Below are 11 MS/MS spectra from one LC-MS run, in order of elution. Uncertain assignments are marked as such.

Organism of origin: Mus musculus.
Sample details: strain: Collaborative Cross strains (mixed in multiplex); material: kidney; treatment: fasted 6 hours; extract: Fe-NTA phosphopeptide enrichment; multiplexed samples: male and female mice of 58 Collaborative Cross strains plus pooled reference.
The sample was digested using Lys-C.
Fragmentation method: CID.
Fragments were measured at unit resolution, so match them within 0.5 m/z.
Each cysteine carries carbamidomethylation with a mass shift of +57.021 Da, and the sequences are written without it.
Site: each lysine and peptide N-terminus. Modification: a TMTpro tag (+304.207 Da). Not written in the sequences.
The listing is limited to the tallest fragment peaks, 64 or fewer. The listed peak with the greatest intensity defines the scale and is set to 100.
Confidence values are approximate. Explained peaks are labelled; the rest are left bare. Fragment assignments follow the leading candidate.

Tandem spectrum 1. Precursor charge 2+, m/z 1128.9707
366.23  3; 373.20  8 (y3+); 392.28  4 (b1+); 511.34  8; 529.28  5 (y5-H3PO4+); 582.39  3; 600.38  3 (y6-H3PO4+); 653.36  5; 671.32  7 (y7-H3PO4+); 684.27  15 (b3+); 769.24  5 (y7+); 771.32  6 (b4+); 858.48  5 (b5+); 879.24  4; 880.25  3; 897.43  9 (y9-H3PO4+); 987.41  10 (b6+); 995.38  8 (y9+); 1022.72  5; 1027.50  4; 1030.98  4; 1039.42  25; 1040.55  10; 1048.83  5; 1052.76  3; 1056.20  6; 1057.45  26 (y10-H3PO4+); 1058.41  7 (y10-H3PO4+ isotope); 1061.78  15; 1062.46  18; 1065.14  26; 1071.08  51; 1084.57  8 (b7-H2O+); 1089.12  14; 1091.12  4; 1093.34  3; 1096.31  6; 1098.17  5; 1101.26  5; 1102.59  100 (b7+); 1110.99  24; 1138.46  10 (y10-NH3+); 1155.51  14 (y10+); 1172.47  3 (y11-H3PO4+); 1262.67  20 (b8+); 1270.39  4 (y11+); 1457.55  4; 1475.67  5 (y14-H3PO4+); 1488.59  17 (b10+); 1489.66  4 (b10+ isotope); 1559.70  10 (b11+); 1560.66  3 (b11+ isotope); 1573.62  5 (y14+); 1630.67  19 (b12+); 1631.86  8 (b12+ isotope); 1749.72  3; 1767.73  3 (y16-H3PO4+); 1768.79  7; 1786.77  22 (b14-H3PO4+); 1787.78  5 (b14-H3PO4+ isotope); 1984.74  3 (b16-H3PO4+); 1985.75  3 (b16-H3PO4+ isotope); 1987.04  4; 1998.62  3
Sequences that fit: {"SYESSEDCPEAASS(ph)PTR": "fairly high", "SYESSEDCPEAAS(ph)SPTR": "very low"}
Modified residues: phosphorylation on S14; Monoisotopic mass: 2255.9214 Da

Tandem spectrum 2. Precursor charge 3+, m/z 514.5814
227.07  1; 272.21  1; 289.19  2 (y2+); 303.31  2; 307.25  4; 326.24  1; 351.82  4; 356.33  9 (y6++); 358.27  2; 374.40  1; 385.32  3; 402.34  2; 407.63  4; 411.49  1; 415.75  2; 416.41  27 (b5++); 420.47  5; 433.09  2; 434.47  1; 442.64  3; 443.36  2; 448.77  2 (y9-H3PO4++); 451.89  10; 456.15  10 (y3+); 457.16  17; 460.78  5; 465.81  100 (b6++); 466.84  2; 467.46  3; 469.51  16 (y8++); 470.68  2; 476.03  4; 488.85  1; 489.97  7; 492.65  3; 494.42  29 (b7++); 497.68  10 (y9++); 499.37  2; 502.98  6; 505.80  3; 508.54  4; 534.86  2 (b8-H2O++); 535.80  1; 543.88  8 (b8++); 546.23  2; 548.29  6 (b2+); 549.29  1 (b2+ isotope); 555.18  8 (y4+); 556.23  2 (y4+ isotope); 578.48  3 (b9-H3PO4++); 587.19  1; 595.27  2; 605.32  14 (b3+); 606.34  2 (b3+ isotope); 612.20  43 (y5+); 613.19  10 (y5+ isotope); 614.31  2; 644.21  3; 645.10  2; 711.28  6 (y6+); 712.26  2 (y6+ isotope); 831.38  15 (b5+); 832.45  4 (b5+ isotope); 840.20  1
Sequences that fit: {"DQGPEVGVS(ph)NR": "high"}
Modified residues: phosphorylation on S9; Monoisotopic mass: 1540.7207 Da; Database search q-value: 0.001

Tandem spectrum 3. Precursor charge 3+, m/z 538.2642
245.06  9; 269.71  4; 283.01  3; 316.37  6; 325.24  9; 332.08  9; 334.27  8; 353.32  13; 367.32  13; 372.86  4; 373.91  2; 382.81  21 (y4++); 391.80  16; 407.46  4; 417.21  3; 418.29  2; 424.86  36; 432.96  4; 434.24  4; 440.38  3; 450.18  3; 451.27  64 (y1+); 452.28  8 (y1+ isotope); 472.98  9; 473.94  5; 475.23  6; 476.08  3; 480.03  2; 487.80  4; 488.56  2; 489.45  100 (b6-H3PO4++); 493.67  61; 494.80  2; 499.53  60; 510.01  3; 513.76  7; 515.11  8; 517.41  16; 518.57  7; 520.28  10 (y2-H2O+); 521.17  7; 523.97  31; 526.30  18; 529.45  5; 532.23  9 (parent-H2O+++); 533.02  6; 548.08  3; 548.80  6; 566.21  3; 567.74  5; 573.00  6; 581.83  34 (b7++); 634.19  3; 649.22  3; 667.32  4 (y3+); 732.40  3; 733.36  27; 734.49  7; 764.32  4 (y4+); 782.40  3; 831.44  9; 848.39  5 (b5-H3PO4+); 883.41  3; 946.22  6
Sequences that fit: {"SM(ox)ET(ph)PESK": "medium", "S(ph)M(ox)ETPESK": "very low"}

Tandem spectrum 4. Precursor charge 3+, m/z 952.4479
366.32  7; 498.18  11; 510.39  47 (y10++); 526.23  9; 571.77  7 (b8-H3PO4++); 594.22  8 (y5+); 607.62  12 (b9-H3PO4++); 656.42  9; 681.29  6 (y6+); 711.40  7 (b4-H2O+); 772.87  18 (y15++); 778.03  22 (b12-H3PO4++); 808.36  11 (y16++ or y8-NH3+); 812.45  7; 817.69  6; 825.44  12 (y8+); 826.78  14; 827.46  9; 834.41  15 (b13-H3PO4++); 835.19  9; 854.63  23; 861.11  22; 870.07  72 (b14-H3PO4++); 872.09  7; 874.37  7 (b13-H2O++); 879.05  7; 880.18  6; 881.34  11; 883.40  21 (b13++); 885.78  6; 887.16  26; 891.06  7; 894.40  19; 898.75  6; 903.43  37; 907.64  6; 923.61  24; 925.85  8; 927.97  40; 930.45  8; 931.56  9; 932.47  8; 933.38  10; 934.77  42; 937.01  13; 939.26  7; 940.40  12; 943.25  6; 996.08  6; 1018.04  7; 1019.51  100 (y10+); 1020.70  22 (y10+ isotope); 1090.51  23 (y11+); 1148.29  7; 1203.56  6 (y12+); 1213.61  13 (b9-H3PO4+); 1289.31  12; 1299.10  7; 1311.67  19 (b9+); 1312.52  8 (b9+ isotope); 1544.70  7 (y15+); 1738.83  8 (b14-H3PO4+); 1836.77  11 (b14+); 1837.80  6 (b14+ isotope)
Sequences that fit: {"HSLSS(ph)ESQAPEDIAPPGSSPHANR": "very low", "HSLSSES(ph)QAPEDIAPPGSSPHANR": "very low", "HS(ph)LSSESQAPEDIAPPGSSPHANR": "very low", "HSLS(ph)SESQAPEDIAPPGSSPHANR": "very low"}

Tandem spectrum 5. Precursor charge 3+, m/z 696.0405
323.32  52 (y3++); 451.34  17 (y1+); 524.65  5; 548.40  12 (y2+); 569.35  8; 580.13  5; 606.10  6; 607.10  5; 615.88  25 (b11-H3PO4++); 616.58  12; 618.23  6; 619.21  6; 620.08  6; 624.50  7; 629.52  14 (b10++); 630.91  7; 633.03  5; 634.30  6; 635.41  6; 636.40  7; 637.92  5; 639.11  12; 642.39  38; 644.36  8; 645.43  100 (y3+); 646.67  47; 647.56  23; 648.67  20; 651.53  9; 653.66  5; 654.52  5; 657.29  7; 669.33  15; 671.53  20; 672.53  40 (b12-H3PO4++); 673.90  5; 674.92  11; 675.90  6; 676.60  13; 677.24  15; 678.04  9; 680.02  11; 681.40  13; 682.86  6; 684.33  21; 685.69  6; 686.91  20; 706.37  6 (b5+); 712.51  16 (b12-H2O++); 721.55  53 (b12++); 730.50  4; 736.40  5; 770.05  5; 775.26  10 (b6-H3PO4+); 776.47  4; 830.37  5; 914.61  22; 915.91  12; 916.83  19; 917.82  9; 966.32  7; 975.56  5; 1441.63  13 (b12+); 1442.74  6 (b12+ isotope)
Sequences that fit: {"TGATAS(ph)PSAEALPPK": "fairly high", "TGATASPS(ph)AEALPPK": "very low"}
Modified residues: phosphorylation on S6; Monoisotopic mass: 2085.1004 Da

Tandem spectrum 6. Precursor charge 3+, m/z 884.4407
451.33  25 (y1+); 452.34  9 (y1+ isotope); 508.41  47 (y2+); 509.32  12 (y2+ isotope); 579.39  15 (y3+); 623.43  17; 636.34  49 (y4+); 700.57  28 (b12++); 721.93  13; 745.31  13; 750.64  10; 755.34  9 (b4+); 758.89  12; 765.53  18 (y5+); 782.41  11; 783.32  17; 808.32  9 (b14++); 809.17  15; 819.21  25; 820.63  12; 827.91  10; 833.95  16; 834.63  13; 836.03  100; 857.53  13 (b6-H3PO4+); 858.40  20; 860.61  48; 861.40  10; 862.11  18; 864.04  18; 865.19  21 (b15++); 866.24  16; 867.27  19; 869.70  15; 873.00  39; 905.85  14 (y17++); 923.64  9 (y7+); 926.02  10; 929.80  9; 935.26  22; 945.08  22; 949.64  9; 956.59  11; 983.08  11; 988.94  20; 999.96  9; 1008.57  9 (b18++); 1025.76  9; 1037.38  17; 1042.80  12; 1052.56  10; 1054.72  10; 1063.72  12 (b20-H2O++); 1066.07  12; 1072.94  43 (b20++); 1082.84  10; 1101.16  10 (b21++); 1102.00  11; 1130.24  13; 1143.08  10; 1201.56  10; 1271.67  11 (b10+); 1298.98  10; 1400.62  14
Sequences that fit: {"S(ph)PADSLSSAAGASELSAEGAGK": "very low", "SPADSLS(ph)SAAGASELSAEGAGK": "very low", "SPADSLSS(ph)AAGASELSAEGAGK": "very low", "SPADS(ph)LSSAAGASELSAEGAGK": "very low"}

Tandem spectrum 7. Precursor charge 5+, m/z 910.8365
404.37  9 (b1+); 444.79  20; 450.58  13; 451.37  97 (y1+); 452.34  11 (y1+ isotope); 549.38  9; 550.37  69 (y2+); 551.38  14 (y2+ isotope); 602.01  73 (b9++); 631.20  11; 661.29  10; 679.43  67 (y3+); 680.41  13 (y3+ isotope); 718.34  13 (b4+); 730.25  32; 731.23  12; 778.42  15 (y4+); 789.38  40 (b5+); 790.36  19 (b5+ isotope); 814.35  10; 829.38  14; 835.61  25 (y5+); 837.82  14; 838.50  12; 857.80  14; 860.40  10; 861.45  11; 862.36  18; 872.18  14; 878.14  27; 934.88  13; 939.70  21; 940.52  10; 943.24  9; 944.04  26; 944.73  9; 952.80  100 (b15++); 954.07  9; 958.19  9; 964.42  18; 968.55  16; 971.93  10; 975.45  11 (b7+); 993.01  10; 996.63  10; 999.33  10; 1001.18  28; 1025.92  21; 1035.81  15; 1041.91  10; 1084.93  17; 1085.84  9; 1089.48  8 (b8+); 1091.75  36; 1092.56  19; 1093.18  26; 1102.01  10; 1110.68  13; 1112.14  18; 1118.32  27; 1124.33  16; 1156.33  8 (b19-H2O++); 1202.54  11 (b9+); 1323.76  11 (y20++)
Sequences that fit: {"VQGEAVSNIQENTQTPTVQEESEEEEVDET(ph)GVEVK isolated at M+1": "low", "VQGEAVSNIQENTQT(ph)PTVQEESEEEEVDETGVEVK isolated at M+1": "very low", "VQGEAVSNIQENTQTPTVQEES(ph)EEEEVDETGVEVK isolated at M+1": "very low", "VQGEAVSNIQENTQTPT(ph)VQEESEEEEVDETGVEVK isolated at M+1": "very low"}

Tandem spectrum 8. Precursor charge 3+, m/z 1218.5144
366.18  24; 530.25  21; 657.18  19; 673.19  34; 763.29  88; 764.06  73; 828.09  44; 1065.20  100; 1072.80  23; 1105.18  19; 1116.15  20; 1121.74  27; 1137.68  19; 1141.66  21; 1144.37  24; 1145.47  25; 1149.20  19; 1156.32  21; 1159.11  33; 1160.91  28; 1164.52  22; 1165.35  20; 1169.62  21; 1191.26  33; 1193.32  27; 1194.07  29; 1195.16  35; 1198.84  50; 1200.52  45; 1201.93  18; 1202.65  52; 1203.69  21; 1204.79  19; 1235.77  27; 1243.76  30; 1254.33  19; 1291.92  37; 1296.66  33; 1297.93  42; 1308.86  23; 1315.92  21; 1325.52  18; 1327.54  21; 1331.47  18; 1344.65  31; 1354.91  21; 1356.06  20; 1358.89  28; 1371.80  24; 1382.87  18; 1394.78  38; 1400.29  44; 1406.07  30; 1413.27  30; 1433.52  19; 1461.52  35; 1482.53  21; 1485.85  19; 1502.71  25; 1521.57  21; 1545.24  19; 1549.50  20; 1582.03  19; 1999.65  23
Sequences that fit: no reliable match

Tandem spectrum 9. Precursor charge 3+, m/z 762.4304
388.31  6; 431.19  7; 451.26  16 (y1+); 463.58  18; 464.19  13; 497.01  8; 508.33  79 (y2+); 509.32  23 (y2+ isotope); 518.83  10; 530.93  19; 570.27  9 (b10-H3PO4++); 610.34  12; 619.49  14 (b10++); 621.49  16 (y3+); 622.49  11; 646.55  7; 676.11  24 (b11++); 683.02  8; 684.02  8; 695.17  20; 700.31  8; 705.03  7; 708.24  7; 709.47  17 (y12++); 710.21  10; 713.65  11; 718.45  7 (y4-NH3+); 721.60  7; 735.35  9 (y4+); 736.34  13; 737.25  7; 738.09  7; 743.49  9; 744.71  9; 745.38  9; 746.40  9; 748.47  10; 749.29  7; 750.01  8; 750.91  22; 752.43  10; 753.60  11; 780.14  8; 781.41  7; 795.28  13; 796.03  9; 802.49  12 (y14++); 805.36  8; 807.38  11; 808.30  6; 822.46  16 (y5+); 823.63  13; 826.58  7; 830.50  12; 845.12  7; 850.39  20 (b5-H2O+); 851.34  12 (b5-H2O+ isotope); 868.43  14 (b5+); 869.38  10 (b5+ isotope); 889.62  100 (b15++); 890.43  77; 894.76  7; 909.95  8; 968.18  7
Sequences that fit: {"S(ph)PISVPGGSALISNLGK": "medium", "SPIS(ph)VPGGSALISNLGK": "very low"}

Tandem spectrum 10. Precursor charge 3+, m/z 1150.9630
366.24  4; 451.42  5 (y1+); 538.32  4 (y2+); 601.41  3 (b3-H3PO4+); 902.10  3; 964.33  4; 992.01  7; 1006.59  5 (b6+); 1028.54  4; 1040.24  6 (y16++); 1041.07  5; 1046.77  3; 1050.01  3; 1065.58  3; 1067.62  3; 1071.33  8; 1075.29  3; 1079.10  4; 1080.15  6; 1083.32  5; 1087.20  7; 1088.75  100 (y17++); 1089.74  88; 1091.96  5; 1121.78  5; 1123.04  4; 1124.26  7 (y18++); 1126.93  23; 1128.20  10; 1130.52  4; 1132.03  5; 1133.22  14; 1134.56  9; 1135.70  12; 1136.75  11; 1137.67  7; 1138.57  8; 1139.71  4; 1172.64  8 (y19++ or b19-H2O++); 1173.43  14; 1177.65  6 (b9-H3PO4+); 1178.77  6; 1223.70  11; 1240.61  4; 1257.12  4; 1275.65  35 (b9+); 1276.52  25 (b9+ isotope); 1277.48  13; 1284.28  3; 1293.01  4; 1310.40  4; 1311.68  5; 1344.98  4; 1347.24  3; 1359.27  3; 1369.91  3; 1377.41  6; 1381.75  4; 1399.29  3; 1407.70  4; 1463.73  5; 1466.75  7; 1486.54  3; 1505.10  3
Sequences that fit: {"NLS(ph)PPLTPAPPPPTPLEEEPEVLLSK": "medium", "NLSPPLT(ph)PAPPPPTPLEEEPEVLLSK": "very low"}

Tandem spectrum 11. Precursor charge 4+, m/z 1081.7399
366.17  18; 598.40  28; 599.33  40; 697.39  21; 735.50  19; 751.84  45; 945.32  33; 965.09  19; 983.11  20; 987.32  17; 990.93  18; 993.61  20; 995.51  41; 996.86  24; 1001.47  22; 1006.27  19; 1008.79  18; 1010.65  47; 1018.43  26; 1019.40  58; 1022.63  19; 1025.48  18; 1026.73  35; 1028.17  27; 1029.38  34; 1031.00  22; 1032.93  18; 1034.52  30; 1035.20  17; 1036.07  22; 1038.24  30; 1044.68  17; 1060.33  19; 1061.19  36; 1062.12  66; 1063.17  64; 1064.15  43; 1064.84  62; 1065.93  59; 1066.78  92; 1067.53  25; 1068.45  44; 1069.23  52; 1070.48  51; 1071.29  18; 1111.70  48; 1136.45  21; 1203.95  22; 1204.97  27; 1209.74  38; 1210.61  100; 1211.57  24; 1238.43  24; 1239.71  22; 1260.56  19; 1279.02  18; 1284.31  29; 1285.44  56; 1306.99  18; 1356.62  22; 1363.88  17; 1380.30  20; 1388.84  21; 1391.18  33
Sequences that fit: not identified